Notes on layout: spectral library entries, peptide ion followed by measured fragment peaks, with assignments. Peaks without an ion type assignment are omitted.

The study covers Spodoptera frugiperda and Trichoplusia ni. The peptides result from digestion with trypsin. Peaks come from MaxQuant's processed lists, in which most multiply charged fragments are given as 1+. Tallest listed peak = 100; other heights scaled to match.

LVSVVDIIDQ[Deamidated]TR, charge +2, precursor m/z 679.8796
159.113(8) internal-VS-CO;
175.119(5) y1;
185.165(40) a2;
187.107(9) internal-VS;
199.181(20) internal-II-CO;
201.124(6) internal-DI-CO;
213.160(23) b2;
227.176(15) internal-II;
229.119(2) internal-DI;
268.166(3) internal-VSV-H2O;
276.167(8) y2;
282.181(18) b3-H2O;
286.178(3) internal-VSV;
300.193(10) b3;
328.189(2) internal-VDI;
381.251(9) b4-H2O;
399.261(3) b4;
401.206(2) internal-SVVD;
405.207(7) y3;
520.235(8) y4;
633.321(16) y5;
746.402(23) y6;
861.431(55) y7;
960.499(62) y8;
1059.580(18) y9;
1128.590(1) y10-H2O;
1146.600(100) y10;
1245.676(5) y11
ID confidence: very strong

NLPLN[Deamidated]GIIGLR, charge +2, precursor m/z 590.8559
175.119(21) y1;
200.140(43) a2;
228.135(7) b2;
628.418(30) y6;
743.440(22) y7;
856.519(9) y8;
953.577(100) y9
ID confidence: very strong

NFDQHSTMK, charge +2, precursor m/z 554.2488
120.081(33) imm. F;
129.102(13) y1-H2O;
130.086(21) y1-NH3;
147.113(40) y1;
234.124(85) a2;
245.092(7) b2-NH3;
262.118(23) b2;
278.155(9) y2;
423.690(8) y7^2;
466.234(29) y4;
545.738(21) parent-NH3^2;
603.291(24) y5;
714.328(9) y6-NH3;
731.355(24) y6;
812.336(9) b7-H2O;
828.366(7) y7-H2O;
846.376(100) y7;
993.448(47) y8
ID confidence: very strong

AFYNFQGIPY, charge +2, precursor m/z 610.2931
120.081(5) imm. F;
136.076(4) imm. Y;
182.082(1) y1;
191.118(5) a2;
219.112(3) b2;
262.120(2) internal-NF;
276.133(3) internal-FQ;
278.113(4) internal-YN;
279.134(100) y2;
299.172(2) internal-QGI;
333.155(4) internal-FQG;
382.177(2) b3;
390.177(2) internal-NFQ;
425.183(4) internal-FYN;
447.200(2) internal-NFQG;
496.217(3) b4;
643.286(4) b5;
811.343(4) b7-NH3;
828.367(2) b7;
924.424(3) b8-NH3
ID confidence: very strong

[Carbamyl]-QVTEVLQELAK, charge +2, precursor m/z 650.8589
129.102(3) y1-H2O;
130.087(2) y1-NH3;
144.077(22) a1;
147.113(9) y1;
172.072(99) b1;
200.140(5) y2-H2O;
201.123(2) y2-NH3;
203.103(2) internal-TE-CO;
218.150(16) y2;
231.098(8) internal-TE;
242.150(3) internal-LQ;
254.112(3) b2-NH3;
258.110(3) internal-QE;
271.140(32) b2;
312.157(7) internal-VTE-H2O;
330.167(9) internal-VTE;
331.235(9) y3;
354.176(18) b3-H2O;
355.161(12) b3-NH3;
371.194(7) internal-LQE;
372.190(8) b3;
443.256(2) y4-NH3;
460.277(18) y4;
470.260(3) internal-EVLQ;
483.218(23) b4-H2O;
501.233(9) b4;
570.325(5) y5-H2O;
571.315(10) y5-NH3;
588.336(26) y5;
600.303(8) b5;
701.421(54) y6;
800.488(50) y7;
911.523(2) y8-H2O;
929.531(57) y8;
1030.579(100) y9;
1129.649(58) y10
ID confidence: strong